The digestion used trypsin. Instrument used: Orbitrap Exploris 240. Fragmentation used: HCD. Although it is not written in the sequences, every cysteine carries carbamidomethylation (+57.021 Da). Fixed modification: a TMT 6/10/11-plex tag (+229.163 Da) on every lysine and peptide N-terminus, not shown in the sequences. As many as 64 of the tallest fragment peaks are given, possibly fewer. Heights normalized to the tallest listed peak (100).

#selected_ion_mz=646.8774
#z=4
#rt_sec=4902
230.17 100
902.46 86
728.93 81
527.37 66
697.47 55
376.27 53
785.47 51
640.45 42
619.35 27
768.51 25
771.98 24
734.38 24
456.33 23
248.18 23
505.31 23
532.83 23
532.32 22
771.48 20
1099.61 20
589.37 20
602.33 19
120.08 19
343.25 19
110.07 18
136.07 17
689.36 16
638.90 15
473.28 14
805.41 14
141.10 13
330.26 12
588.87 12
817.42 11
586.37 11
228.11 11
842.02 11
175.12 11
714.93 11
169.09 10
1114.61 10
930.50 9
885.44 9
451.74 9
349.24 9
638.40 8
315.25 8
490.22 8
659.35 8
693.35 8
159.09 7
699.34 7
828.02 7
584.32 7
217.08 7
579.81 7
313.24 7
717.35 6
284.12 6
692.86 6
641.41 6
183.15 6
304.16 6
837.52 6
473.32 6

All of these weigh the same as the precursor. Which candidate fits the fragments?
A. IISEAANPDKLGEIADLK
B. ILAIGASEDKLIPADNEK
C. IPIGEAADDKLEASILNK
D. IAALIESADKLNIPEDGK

Choice B (ILAIGASEDKLIPADNEK).

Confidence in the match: firm
Fragment matches: 141.10 is PA-CO internal, 169.09 is PA internal, 217.08 is SE internal, 230.17 is tag ion, 284.12 is PAD internal, 315.25 is a1, 343.25 is b1, 376.27 is y1, 451.74 is y6^2, 456.33 is b2, 473.28 is DK internal, 505.31 is y2, 527.37 is b3, 586.37 is DKL internal, 602.33 is y3-NH3, 619.35 is y3, 640.45 is b4, 689.36 is SEDK internal, 697.47 is b5, 717.35 is y4-NH3, 728.93 is b10^2, 734.38 is y4, 768.51 is b6, 785.47 is b11^2, 805.41 is y5, 837.52 is b7-H2O, 842.02 is b12^2, 885.44 is y6-NH3, 902.46 is y6, 1099.61 is b9